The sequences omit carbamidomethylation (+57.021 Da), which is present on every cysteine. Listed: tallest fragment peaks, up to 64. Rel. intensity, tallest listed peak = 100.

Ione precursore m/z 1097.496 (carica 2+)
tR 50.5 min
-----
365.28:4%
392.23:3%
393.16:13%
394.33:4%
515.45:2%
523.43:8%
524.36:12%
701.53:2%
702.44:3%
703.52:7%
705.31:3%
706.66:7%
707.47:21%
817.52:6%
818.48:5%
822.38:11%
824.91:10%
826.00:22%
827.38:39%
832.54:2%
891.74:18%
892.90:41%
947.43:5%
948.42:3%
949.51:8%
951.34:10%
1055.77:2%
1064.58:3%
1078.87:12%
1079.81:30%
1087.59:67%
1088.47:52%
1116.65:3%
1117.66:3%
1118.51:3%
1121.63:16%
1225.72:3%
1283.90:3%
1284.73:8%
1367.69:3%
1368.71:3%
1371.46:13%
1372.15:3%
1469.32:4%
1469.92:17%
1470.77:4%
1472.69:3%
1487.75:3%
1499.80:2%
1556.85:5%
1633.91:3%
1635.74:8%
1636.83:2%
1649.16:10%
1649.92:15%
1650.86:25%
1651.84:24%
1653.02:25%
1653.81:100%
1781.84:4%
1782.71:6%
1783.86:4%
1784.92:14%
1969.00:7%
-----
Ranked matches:
- QPAIMPGQSYGLEDGSCSYK[Label:13C(6)], very high, 99%
Formula: C87[13C]6H142N24O33S2 | Cleavages seen: 13 of 19 | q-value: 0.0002 | Residues whose order the peaks leave open: Q1-P2, G15-K20
Peak labels:
-----
365.28:4% <?>
392.23:3% <b4-H2O>
393.16:13% <b4-NH3>
394.33:4% <b4-NH3 13C>
515.45:2% <?>
523.43:8% <b5-H2O>
524.36:12% <b5-NH3>
701.53:2% <?>
702.44:3% <?>
703.52:7% <?>
705.31:3% <?>
706.66:7% <?>
707.47:21% <y6>
817.52:6% <?>
818.48:5% <?>
822.38:11% <y7>
824.91:10% <?>
826.00:22% <?>
827.38:39% <y15 2+>
832.54:2% <?>
891.74:18% <?>
892.90:41% <y16 2+>
947.43:5% <?>
948.42:3% <?>
949.51:8% <y17 2+>
951.34:10% <y8>
1055.77:2% <b10-H2O>
1064.58:3% <y9>
1078.87:12% <?>
1079.81:30% <?>
1087.59:67% <?>
1088.47:52% <?>
1116.65:3% <?>
1117.66:3% <?>
1118.51:3% <?>
1121.63:16% <y10>
1225.72:3% <b12-H2O>
1283.90:3% <?>
1284.73:8% <y11>
1367.69:3% <?>
1368.71:3% <?>
1371.46:13% <y12>
1372.15:3% <?>
1469.32:4% <?>
1469.92:17% <b14-H2O>
1470.77:4% <?>
1472.69:3% <?>
1487.75:3% <b14>
1499.80:2% <y13>
1556.85:5% <y14>
1633.91:3% <?>
1635.74:8% <y15-H2O>
1636.83:2% <?>
1649.16:10% <?>
1649.92:15% <?>
1650.86:25% <?>
1651.84:24% <?>
1653.02:25% <?>
1653.81:100% <y15>
1781.84:4% <?>
1782.71:6% <?>
1783.86:4% <?>
1784.92:14% <y16>
1969.00:7% <y18>
-----

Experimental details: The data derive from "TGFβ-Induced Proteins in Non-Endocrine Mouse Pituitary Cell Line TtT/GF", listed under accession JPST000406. Sample organism: Mus musculus. Proteins were cut into peptides with trypsin. The experiment used LTQ Orbitrap as its mass spectrometer. Low-resolution MS/MS; allow 0.5 m/z on fragment masses.